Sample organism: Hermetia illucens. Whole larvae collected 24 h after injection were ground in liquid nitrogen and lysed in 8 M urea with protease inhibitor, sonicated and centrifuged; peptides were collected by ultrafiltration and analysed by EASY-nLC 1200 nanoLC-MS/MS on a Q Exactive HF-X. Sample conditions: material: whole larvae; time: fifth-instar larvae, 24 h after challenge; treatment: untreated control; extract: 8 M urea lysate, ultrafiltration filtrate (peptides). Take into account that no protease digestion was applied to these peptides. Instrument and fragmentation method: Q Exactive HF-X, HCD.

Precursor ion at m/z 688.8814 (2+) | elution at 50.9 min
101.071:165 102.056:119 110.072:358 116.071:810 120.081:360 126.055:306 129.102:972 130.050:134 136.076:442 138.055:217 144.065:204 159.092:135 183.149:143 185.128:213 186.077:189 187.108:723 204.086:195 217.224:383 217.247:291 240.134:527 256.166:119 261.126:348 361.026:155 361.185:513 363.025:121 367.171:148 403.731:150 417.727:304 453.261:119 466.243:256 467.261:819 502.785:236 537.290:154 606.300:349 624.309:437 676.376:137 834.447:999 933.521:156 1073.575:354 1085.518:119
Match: SAHAVSAPIVASVAP
ID confidence: almost certain
Molecular formula: C61H101N17O19
Monoisotopic mass: 1375.7460 Da
Cleavages seen: 9 of 14
Stretches of unproven order: S1-A4, S6-A7, S12-V13
Peak identities: y1+ (116.071), y2+ (187.108), b4+ (367.171), b5+ (466.243), b7+ (624.309), b8++ (361.185), b9+ (834.447), b9++ (417.727), b10+ (933.521), b10++ (467.261), b11++ (502.785), b7-H2O+ (606.300), b12-H2O+ (1073.575), b12-H2O++ (537.290), imm H (110.072)